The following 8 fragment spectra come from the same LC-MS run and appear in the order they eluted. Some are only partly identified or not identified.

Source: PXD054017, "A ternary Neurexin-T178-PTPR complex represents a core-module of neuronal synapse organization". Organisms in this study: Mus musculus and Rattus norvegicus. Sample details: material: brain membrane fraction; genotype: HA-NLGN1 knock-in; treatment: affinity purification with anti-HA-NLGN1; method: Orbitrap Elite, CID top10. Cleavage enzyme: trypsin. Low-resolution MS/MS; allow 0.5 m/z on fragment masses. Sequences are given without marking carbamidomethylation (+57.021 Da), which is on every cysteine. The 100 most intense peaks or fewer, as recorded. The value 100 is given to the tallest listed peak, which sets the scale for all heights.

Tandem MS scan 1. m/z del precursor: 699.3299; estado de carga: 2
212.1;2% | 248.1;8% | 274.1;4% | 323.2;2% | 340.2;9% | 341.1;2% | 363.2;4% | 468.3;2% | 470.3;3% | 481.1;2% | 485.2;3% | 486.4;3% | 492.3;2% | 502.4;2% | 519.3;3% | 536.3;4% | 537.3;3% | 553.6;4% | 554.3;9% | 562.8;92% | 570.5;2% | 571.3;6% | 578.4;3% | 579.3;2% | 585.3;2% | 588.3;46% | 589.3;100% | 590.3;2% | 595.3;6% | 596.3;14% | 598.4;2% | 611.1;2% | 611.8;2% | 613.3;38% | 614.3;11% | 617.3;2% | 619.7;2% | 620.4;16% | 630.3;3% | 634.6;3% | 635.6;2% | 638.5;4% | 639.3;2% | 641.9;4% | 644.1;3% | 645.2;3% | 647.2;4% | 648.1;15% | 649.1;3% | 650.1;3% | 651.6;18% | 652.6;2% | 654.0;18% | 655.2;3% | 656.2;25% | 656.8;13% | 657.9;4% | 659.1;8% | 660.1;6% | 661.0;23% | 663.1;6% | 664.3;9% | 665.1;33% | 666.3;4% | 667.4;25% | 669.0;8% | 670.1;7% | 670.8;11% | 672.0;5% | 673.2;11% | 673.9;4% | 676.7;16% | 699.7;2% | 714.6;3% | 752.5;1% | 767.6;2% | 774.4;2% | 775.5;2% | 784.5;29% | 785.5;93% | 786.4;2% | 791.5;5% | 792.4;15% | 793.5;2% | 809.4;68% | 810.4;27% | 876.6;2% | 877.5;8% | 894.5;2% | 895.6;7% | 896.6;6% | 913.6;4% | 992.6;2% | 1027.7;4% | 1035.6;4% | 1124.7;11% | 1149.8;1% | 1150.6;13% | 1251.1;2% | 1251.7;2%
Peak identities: y2 = 248.1, y3 = 363.2, y4 = 492.3, y5 = 589.3, y7 = 785.5, y8 = 913.6, y10 = 1124.7, y10++ = 562.8, y11++ = 620.4, b3 = 274.1, b5 = 485.2, b6 = 613.3, b8 = 809.4, b10 = 1035.6, b11 = 1150.6, b12 = 1251.7, y5-H2O = 571.3, y8-H2O = 895.6, b6-H2O = 595.3, b6-NH3 = 596.3, b8-H2O = 791.5, b8-NH3 = 792.4, a6 = 585.3, y5 M+1 = 590.3, b6 M+1 = 614.3, y7 M+1 = 786.4, b8-NH3 M+1 = 793.5, b8 M+1 = 810.4
Peptide: TGDPNQPVPQ[Deamidated]DTK - 98%
Modified residues: deamidation on Q10
Cleavages seen: 9 of 12

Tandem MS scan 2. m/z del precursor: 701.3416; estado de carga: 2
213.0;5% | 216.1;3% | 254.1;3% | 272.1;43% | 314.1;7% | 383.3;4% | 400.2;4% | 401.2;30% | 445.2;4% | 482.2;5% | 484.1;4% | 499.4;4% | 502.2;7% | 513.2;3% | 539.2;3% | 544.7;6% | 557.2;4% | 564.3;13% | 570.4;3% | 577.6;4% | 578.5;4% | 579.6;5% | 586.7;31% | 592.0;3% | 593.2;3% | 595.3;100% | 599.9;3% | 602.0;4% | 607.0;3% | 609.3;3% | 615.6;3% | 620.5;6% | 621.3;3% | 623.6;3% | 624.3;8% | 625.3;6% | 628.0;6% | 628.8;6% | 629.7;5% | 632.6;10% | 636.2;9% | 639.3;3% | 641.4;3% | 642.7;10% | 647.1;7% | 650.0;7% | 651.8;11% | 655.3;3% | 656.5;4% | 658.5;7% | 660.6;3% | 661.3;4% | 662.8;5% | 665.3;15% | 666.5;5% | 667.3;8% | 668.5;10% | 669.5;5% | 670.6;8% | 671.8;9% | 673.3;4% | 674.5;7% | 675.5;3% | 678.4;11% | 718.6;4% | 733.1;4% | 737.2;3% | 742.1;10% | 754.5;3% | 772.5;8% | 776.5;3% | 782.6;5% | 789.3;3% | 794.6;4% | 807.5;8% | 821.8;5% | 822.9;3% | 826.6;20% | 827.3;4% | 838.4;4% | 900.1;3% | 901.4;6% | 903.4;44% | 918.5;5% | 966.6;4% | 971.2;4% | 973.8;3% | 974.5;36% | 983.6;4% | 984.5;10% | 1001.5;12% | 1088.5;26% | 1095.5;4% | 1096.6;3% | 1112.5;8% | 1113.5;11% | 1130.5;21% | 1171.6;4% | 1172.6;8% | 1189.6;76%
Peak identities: y2 = 272.1, y3 = 401.2, y4 = 564.3, y5 = 678.4, y6 = 789.3, y7 = 903.4, y8 = 974.5, y9 = 1088.5, y10 = 1189.6, y10++ = 595.3, y11++ = 651.8, b3 = 314.1, b5 = 499.4, b8 = 838.4, b9 = 1001.5, b10 = 1130.5, y5-NH3 = 661.3, y10-H2O = 1171.6, b5-NH3 = 482.2, b9-NH3 = 984.5, b10-H2O = 1112.5, b10-NH3 = 1113.5
Peptide: VITNANE[Dehydrated]NYEPR - 85%
Modified residues: dehydration on E7
Cleavages seen: 10 of 11

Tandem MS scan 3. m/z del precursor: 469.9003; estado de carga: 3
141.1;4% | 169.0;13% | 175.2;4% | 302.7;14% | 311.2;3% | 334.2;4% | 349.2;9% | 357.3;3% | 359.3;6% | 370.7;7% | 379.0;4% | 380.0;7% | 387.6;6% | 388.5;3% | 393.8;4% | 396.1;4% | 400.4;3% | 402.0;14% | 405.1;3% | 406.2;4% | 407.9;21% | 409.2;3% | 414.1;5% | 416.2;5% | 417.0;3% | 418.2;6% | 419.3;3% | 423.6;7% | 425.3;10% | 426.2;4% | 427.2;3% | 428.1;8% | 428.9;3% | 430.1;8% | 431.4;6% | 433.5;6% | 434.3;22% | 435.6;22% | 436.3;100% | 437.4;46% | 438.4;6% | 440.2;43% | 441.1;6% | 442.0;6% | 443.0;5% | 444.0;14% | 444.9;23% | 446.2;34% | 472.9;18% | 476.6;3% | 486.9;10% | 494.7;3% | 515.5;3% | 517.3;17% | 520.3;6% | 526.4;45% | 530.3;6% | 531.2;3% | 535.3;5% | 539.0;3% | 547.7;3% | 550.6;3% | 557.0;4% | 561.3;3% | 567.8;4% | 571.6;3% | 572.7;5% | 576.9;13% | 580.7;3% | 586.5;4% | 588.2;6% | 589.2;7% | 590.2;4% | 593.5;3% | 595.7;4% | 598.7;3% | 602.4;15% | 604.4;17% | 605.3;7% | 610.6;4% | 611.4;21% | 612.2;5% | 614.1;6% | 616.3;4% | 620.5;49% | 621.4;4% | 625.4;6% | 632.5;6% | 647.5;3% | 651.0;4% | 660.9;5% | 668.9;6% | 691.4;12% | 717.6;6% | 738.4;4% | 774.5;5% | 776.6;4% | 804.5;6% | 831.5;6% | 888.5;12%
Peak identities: y3 = 349.2, y4 = 436.3, y5 = 535.3, y6 = 604.4, y6++ = 302.7, y8 = 774.5, y9 = 831.5, y10 = 888.5, y10++ = 444.9, y11++ = 526.4, y12++ = 576.9, y13++ = 620.5, b2 = 169.0, b5 = 520.3, b8 = 691.4, b9 = 804.5, b11++ = 486.9, y13-H2O++ = 611.4, y5-H2O or y11-H2O++ = 517.3, y6 M+1 = 605.3
Peptide: APSTYGGGLS[Dehydrated]VSSSR - 85%
Modified residues: dehydration on S10
Cleavages seen: 11 of 14
Species: Homo sapiens

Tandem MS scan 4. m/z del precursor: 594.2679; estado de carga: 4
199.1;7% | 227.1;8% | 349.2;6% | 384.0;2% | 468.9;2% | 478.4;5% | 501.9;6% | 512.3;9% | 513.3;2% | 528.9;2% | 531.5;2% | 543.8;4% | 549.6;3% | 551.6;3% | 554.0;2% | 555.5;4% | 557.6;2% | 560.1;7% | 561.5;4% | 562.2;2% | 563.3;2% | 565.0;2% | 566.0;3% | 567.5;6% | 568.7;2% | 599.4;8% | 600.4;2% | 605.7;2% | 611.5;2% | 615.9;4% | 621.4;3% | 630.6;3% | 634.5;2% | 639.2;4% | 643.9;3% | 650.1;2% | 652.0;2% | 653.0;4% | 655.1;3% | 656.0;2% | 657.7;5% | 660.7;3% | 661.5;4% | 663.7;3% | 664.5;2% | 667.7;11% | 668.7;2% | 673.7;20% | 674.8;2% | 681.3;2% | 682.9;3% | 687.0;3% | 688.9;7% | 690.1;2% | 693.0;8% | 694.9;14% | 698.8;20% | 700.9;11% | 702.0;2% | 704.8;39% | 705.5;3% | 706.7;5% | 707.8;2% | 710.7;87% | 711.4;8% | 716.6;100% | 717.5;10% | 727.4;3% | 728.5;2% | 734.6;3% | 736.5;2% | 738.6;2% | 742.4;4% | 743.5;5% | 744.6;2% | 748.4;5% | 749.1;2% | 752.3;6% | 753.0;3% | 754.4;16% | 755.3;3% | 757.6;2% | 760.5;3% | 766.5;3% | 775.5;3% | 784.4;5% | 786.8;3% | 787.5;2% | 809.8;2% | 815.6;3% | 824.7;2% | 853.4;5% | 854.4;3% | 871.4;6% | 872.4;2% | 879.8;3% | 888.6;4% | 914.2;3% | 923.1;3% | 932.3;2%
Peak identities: none
Peptide: unknown

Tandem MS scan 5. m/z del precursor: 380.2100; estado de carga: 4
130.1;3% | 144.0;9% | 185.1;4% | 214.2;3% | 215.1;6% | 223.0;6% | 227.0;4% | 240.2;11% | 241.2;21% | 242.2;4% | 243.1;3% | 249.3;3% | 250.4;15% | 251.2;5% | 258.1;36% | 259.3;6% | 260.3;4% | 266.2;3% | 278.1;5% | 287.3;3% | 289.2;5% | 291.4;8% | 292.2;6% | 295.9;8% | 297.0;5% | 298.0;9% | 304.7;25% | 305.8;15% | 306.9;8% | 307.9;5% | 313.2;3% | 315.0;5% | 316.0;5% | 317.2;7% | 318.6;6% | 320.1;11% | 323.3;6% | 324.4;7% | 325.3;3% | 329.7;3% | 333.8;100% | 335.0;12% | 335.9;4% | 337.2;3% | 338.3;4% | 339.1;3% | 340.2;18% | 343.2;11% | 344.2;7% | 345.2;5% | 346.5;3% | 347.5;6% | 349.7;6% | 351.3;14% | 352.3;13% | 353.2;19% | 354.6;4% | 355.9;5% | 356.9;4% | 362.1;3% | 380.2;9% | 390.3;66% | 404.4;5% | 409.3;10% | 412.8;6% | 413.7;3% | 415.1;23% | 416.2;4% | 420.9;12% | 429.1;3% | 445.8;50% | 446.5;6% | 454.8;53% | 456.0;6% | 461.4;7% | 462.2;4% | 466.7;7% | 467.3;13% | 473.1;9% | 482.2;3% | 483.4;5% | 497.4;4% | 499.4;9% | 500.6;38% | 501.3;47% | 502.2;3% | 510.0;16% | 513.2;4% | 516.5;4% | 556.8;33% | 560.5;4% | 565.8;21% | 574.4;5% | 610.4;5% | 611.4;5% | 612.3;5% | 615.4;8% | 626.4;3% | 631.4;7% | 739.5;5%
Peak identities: none
Peptide: no reliable match

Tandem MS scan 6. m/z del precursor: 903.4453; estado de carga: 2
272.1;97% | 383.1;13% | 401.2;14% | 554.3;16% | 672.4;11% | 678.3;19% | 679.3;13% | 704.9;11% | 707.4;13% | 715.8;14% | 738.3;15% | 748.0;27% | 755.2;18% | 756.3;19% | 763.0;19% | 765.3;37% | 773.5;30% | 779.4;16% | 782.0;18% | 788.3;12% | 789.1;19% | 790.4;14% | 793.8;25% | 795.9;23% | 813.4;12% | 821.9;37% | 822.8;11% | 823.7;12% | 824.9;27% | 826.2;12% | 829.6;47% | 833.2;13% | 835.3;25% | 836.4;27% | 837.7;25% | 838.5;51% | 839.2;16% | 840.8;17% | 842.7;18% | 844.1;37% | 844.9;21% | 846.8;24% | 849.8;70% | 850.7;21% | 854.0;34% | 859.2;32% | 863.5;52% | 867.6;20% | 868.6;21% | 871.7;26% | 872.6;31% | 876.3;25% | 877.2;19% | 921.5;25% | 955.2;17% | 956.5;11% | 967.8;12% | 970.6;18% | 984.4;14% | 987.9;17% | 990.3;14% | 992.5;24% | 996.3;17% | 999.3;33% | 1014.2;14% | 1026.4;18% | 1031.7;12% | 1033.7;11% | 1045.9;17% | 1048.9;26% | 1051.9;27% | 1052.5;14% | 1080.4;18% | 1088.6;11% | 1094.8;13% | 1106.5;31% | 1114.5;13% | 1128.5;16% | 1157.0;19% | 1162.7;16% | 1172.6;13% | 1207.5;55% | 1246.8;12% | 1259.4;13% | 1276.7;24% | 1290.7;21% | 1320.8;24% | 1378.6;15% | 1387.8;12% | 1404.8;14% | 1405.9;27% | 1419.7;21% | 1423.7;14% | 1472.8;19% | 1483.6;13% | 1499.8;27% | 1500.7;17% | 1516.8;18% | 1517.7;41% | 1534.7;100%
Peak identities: y2 = 272.1, y3 = 401.2, y5 = 678.3, y7 = 921.5, y8 = 992.5, y9 = 1106.5, y10 = 1207.5, y11 = 1320.8, y12 = 1419.7, b9 = 999.3, b10 = 1128.5, b12 = 1405.9, b13 = 1534.7, b13-H2O = 1516.8, a6 = 672.4
Peptide: FE[Dehydrated]KVITNANENYEPR - 50%

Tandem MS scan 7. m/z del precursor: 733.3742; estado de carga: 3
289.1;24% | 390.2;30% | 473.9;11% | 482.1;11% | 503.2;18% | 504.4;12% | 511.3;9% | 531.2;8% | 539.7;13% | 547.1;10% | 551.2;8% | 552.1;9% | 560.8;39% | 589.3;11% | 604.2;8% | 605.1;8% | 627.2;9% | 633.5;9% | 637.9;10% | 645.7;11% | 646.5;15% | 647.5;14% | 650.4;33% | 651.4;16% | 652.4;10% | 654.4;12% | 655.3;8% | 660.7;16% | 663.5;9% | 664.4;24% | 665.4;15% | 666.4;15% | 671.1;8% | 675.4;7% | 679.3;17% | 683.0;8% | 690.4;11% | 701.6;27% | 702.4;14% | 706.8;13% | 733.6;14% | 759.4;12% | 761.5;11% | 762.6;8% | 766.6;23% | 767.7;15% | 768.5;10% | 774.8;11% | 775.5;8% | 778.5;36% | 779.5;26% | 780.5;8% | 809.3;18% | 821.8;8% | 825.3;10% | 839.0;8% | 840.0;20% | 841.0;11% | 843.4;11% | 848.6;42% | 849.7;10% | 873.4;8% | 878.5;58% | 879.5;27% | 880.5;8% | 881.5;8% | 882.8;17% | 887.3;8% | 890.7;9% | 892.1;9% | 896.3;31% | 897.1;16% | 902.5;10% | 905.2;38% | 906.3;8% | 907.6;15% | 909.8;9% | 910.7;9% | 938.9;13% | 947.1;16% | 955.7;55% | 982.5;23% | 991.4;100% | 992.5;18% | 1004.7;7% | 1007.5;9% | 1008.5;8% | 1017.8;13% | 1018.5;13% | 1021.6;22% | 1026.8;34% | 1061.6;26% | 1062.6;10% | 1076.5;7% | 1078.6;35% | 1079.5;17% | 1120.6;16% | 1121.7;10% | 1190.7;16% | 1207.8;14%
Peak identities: y3 = 289.1, y9 = 1021.6, y10 = 1078.6, y10++ = 539.7, b5 = 551.2, b6 = 664.4, b7++ = 390.2, b8 = 878.5, b10 = 1120.6, b10++ = 560.8, b11++ = 589.3, b14++ = 775.5, b17++ = 955.7, b19++ = 1026.8, b18++ or b9 = 991.4, b8 M+1 = 879.5, y10 M+1 = 1079.5, b10 M+1 = 1121.7
Peptide: LGEHNIN[Deamidated]VLEGDEQFVNAAK - 60%; alternatively LGEHN[Deamidated]INVLEGDEQFVNAAK - 25%

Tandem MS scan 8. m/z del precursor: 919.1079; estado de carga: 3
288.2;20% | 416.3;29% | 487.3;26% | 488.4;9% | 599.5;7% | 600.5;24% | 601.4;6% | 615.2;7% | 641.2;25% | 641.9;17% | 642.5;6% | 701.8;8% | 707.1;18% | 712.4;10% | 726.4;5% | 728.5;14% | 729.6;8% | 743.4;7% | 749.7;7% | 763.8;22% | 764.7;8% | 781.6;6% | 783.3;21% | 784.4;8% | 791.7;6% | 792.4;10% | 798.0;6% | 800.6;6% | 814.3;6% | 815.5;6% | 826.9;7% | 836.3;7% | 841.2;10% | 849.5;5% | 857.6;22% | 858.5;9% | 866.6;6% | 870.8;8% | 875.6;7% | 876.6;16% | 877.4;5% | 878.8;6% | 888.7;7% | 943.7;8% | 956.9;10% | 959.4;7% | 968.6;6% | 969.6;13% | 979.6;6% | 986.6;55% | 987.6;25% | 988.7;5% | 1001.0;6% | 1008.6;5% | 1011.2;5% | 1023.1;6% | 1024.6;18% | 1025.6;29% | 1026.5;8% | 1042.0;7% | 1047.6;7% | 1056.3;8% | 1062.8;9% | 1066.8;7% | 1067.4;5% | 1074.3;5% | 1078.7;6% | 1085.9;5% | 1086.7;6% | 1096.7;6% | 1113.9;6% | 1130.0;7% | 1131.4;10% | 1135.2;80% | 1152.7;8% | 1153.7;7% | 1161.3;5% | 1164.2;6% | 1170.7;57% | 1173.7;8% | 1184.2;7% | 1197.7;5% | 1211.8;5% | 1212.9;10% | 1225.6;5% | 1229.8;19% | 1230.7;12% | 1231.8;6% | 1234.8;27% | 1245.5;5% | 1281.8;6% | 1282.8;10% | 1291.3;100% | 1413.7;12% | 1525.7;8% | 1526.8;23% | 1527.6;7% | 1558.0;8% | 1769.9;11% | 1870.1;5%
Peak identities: y2 = 288.2, y3 = 416.3, y4 = 487.3, y5 = 600.5, y6 = 728.5, y7 = 857.6, y8 = 986.6, y11 = 1229.8, y15++ = 866.6, b5 = 712.4, b6 = 783.3, b8 = 1024.6, b10++ = 641.9, b11 = 1413.7, b12 = 1526.8, b12++ = 763.8, b13++ = 792.4, b15 = 1769.9, b18++ = 1078.7, b19++ = 1135.2, b20++ = 1170.7, b21++ = 1234.8, b22++ = 1291.3, y8-H2O = 968.6, y8-NH3 = 969.6, b14-H2O++ = 826.9, b15-H2O++ = 876.6, b21-H2O++ = 1225.6, y4 M+1 = 488.4, y5 M+1 = 601.4, y6 M+1 = 729.6, b6 M+1 = 784.4, y7 M+1 = 858.5, y8 M+1 = 987.6, y11 M+1 = 1230.7, b12 M+1 = 1527.6
Peptide: YCM[Oxidation]QLAQIQ[Deamidated]EMIGSVEEQLAQLR - 45%; alternatively YCM[Oxidation]QLAQ[Deamidated]IQEMIGSVEEQLAQLR - 40%; alternatively YCM[Oxidation]Q[Deamidated]LAQIQEMIGSVEEQLAQLR - 5%
The site of the modification is ambiguous.